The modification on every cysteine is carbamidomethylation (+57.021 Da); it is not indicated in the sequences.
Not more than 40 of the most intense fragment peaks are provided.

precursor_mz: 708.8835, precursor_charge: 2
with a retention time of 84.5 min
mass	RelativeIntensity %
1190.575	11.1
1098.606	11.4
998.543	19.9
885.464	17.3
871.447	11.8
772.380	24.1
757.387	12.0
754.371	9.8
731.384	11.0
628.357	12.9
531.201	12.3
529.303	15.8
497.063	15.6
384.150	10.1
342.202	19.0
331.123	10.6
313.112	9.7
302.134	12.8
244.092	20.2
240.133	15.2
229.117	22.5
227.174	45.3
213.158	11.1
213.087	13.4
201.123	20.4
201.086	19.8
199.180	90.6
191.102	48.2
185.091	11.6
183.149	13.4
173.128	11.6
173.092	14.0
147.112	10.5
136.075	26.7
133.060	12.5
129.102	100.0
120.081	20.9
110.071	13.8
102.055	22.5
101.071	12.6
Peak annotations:
- 191.102: y2
- 1190.575: y11
- 227.174: b2
- 342.202: b3
- 757.387: b7
- 885.464: b8
- 998.543: b9
- 173.092: y2-H2O
- 302.134: y3-H2O
- 199.180: a2
- 313.112: DQS-H2O internal
- 331.123: DQS internal
- 101.071: immonium Q
- 102.055: immonium E
Best candidate: ILDQSAEKIVETA
Assignment confidence: confident, 99%
Modifications: none; Elemental formula: C61H105N15O23; Calculated monoisotopic mass: 1415.7508 Da; Bonds covered: 6 of 12; Source protein: Small ribosomal subunit protein uS10 (rpsJ, P21471); Precursor neutral mass: 1415.752 Da; Peptide ends: one end was not made by the enzyme

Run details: The sample under study is from Bacillus subtilis subsp. subtilis str. 168. Conditions of this sample: strain: 168 trp+; material: cells (intracellular proteins); extract: Lys-C digest; method: Q Exactive, HCD. Dissociation method: HCD.